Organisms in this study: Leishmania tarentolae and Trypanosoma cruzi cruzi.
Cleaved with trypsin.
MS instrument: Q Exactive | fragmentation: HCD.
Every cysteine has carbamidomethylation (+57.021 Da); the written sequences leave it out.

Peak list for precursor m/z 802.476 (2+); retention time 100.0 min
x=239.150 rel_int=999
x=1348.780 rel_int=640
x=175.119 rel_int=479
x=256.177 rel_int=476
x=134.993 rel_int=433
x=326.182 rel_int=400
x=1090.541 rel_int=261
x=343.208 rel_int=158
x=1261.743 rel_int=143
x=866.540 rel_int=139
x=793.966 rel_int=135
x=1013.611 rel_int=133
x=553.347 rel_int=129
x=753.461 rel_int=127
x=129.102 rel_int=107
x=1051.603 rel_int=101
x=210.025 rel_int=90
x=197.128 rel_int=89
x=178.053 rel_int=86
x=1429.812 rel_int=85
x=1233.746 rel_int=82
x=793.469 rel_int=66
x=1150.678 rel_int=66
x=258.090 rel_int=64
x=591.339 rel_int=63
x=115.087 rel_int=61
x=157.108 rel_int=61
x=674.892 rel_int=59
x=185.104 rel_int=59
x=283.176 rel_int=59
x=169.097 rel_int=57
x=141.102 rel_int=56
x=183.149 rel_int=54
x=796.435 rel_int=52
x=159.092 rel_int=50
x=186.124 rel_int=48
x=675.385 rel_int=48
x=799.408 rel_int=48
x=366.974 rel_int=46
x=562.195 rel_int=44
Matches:
  VRPTHFLSLPLPAR (confidence 0.99)
Modified residues: none
Molecular formula: C75H122N22O17
Calculated monoisotopic mass: 1602.9358 Da
Backbone bonds with an ion: 8 of 13
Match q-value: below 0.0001
Protein match: A-kinase anchor protein 7-like phosphoesterase domain-containing protein (LtaPh_3207000, A0A640KNW8)
Organism: Leishmania tarentolae
Observed mass: 1602.937 Da
Residues whose order the peaks leave open: V1-R2, P3-T4, S8-L9, P10-L11, P12-A13
Annotated peaks: y1 (175.119) | y3 (343.208) | y5 (553.347) | y7 (753.461) | y8 (866.540) | y9 (1013.611) | y10 (1150.678) | y12 (1348.780) | y12 2+ (674.892) | b2 (256.177) | b5 (591.339) | b9 (1051.603) | b11 (1261.743) | b13 (1429.812) | y1-H2O (157.108) | y3-NH3 (326.182) | b2-NH3 (239.150) | a11 (1233.746) | precursor-H2O 2+ (793.469) | precursor-NH3 2+ (793.966) | internal PA-CO (141.102) | internal PA (169.097)